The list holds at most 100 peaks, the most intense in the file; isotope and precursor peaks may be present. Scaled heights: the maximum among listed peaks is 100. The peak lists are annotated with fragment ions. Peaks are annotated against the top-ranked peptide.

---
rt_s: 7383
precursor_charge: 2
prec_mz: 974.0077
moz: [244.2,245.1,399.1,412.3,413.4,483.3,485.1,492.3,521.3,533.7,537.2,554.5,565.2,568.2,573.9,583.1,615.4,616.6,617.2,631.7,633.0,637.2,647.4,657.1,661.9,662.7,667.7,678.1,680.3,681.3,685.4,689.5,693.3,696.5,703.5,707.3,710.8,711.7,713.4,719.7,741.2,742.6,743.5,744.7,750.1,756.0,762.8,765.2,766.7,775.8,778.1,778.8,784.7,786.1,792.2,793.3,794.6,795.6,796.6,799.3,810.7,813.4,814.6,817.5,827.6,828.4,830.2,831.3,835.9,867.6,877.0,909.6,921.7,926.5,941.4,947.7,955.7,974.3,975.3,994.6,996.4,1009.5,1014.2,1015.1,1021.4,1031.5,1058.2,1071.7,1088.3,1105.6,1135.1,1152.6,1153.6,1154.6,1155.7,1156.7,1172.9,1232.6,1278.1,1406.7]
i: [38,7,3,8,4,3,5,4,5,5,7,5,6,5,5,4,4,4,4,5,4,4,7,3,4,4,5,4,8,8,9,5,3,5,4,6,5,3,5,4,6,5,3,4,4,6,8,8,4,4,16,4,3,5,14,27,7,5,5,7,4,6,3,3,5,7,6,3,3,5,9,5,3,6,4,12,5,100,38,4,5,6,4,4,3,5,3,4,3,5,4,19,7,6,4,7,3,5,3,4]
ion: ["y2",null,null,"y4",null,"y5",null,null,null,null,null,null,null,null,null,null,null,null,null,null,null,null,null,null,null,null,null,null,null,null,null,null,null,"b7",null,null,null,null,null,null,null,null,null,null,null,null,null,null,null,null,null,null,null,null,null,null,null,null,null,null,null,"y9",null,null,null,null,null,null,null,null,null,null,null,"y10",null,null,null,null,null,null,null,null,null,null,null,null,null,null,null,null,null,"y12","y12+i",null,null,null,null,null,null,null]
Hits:
1. LDVTLGPVPEIGGSEAPAPQ, probability 75%

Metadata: The material is from Homo sapiens. The peptides come from proteins digested with trypsin. For these measurements the instrument was Orbitrap Fusion and fragmentation was done by CID. Expect fragment mass errors of up to 0.5 m/z.